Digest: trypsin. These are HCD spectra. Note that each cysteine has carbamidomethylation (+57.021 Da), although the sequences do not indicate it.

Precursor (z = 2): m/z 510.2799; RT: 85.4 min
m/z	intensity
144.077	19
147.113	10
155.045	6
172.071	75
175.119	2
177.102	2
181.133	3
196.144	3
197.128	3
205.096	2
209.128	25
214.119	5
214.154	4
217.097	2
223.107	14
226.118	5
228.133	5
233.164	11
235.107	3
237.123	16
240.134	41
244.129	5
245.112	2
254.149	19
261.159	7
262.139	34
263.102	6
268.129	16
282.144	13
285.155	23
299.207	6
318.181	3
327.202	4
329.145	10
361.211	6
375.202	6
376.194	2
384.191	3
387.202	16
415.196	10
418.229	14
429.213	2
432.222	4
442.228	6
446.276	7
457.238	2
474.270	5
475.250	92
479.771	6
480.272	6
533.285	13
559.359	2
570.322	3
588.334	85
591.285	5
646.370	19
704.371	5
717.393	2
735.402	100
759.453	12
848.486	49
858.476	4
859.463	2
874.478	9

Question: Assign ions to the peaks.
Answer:
- a(1), 144.077
- y(1), 147.113
- b(1), 172.071
- internal GGV, 214.119
- internal LGG, 228.133
- internal IF-CO, 233.164
- y(2)-H2O, 244.129
- y(2)-NH3, 245.112
- internal IF, 261.159
- y(2), 262.139
- b(2)-NH3, 268.129
- b(2), 285.155
- internal FLG, 318.181
- internal LGGV, 327.202
- internal GGVD, 329.145
- y(3), 361.211
- internal FLGG, 375.202
- b(3)-NH3, 415.196
- y(4), 418.229
- b(3), 432.222
- y(5)-H2O, 457.238
- y(5), 475.250
- y(6)-H2O, 570.322
- y(6), 588.334
- y(7)-H2O, 717.393
- y(7), 735.402
- y(8), 848.486

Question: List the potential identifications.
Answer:
* [+43.0058]-QIFLGGVDK, 0.99

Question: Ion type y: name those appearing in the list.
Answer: y1, y2, y3, y4, y5, y6, y7 and y8.

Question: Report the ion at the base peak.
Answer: The m/z 735.402 peak is y(7), meaning the last 7 residues (FLGGVDK), charge 1+.

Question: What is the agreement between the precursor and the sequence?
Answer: Computed m/z 510.2796, giving +0.5 ppm error.